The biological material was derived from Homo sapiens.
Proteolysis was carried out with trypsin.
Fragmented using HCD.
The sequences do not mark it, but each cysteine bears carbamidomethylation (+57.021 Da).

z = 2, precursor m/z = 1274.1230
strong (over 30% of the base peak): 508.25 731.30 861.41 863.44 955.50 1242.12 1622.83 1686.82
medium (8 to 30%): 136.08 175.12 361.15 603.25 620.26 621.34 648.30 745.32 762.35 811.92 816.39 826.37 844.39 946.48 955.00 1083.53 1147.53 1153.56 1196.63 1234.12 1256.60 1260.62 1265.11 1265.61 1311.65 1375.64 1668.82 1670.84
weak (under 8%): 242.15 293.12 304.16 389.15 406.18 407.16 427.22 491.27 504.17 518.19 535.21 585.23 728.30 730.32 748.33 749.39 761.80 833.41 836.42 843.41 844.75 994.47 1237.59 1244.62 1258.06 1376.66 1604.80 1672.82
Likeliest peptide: IQGGYENVPTIDIHM[Oxidation]NQIGFER
Estimated probability: 99%
Molecular formula: C111H171N31O36S | Explained intensity: 67% | Protein: Procollagen-lysine,2-oxoglutarate 5-dioxygenase 1 (PLOD1, Q02809) | Protein positions: 589-610 | Organism: Homo sapiens | Observed mass: 2546.231 Da | Stretches of unproven order: I1-Q2, G3-E6, P9-I11, H14-M15, G19-F20
Identified fragments: 175.12 y1, 304.16 y2, 508.25 y4, 621.34 y5, 749.39 y6, 863.44 y7, 1147.53 y9, 1260.62 y10, 1375.64 y11, 1686.82 y14, 1153.56 y20(2+), 242.15 b2, 648.30 b6, 762.35 b7, 861.41 b8, 946.48 y8-CH4SO, 1083.53 y9-CH4SO, 1196.63 y10-CH4SO, 1311.65 y11-CH4SO, 1622.83 y14-CH4SO, 1668.82 y14-H2O, 745.32 b7-NH3, 843.41 b8-H2O, 844.39 b8-NH3, 833.41 a8, 1242.12 p-CH4SO(2+), 1265.11 p-H2O(2+), 1265.61 p-NH3(2+), 293.12 int(YE), 406.18 int(QGGY), 427.22 int(PTID), 136.08 immonium Y